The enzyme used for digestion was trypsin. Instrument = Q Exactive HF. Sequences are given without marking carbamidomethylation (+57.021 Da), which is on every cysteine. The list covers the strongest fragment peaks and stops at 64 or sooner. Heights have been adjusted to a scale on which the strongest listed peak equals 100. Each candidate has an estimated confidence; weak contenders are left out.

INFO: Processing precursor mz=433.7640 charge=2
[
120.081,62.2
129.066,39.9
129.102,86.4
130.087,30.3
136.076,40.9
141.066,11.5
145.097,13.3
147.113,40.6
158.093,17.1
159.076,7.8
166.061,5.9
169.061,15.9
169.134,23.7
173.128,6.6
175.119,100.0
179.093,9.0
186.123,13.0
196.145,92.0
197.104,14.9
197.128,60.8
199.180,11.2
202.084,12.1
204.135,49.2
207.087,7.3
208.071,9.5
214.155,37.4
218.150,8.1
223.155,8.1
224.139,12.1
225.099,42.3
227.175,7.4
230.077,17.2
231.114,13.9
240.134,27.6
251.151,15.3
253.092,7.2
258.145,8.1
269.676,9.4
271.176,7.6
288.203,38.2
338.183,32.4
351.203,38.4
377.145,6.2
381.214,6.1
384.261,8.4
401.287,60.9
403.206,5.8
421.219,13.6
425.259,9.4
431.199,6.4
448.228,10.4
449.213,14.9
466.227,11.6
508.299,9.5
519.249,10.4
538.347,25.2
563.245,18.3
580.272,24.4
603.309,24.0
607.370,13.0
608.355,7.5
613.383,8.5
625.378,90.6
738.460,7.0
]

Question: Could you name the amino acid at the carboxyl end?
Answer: It is arginine (R).

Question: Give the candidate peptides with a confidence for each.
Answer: QISHLLR (confidence 99%)

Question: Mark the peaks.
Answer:
  175.119 y1
  625.378 y5
  401.287 y3
  288.203 y2
  214.155 a2
  338.183 internal ISH
  538.347 y4
  158.093 y1-NH3
  449.213 b4-NH3
  607.370 y5-H2O
  224.139 b2-H2O
  448.228 b4-H2O
  269.676 y4++
  384.261 y3-NH3
  271.176 y2-NH3
  608.355 y5-NH3
  738.460 y6

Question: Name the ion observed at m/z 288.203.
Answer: The annotation at m/z 288.203 is y2, which stands for the last 2 residues (LR), charge 1+.

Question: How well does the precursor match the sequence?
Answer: Compared with the calculated m/z (433.7640), the error amounts to +0.1 ppm.

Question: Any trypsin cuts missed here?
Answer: There are none.

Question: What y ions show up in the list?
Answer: y1, y2, y3, y4, y5 and y6.